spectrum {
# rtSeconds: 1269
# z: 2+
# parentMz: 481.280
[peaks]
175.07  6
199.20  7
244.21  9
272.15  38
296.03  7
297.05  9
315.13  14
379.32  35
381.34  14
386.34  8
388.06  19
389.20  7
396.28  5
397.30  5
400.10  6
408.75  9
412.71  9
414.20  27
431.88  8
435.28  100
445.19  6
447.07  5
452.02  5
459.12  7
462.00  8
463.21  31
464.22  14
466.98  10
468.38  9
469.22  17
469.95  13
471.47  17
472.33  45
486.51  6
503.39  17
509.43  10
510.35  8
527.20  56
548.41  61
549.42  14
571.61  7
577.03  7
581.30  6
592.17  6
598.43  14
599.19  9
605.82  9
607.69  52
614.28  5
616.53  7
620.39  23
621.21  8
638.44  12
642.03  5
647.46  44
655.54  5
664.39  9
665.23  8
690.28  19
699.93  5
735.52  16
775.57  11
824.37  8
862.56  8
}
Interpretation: VSQVLYPR (99%)
Mods: none
Molecular formula: C44H72N12O12
Intensity explained: 46%
Bonds covered: 7 of 7
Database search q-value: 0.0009
Observed mass: 960.545 Da
Order taken from the database: none
Labelled peaks:
175.07 → y1
272.15 → y2
435.28 → y3
548.41 → y4
647.46 → y5
775.57 → y6
862.56 → y7
431.88 → y7++
315.13 → b3
414.20 → b4
527.20 → b5
690.28 → b6
297.05 → b3-H2O
396.28 → b4-H2O
472.33 → precursor-H2O++
549.42 → y4 isotope

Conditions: Sample details: organism: Thraustochytrium sp; strain: ATCC 26185; material: cells; treatment: NaCl 0 g/L. Digestion protease: trypsin. Acquired with CID fragmentation. Fragment tolerance: 0.5 m/z.